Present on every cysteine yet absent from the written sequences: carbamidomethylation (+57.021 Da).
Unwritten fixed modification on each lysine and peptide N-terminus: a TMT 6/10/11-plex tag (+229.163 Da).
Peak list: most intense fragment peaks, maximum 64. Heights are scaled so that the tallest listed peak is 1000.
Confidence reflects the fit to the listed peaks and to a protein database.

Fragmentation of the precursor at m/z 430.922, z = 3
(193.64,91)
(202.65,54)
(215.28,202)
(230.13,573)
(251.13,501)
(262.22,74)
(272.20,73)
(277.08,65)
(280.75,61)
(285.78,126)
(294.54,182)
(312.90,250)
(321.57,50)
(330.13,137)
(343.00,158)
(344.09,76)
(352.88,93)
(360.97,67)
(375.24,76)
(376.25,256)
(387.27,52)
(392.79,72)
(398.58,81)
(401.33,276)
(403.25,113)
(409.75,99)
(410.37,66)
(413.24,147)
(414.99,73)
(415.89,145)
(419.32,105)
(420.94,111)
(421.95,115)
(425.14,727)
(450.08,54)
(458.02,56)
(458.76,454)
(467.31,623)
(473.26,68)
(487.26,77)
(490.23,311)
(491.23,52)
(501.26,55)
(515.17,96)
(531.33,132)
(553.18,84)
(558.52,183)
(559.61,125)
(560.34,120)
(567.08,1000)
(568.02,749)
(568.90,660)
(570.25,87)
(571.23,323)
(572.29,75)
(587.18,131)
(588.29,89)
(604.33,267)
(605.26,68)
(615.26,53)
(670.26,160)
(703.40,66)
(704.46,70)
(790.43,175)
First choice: RDSVNNK
Est. probability: 0.99
Modifications: only the fixed ones
Elemental formula: C48[13C]8H97N15[15N]2O17
Theoretical neutral mass: 1289.7457 Da
Intensity explained: 31%
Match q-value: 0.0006
Source protein: Titin (Ttn, A2ASS6)
Position in protein: 21905-21911
Order taken from the database: none
Assignments:
- b_1++, 193.64
- b_2++, 251.13
- b_3++, 294.54
- y_1, 376.25
- b_5++, 401.33
- parent-H2O+++, 425.14
- y_2, 490.23
- y_2 isotope, 491.23
- b_2, 501.26
- a_3, 560.34
- b_3-H2O, 570.25
- b_3-NH3, 571.23
- b_3-NH3 isotope, 572.29
- y_3, 604.33
- y_3 isotope, 605.26
- y_4, 703.40
- y_5, 790.43

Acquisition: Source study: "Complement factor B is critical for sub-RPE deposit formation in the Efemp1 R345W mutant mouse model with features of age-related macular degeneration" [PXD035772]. The material is from Mus musculus. Digestion of the proteins employed trypsin. The measurements used Orbitrap Fusion Lumos as the mass spectrometer and CID for fragmentation. Expect fragment mass errors of up to 0.5 m/z.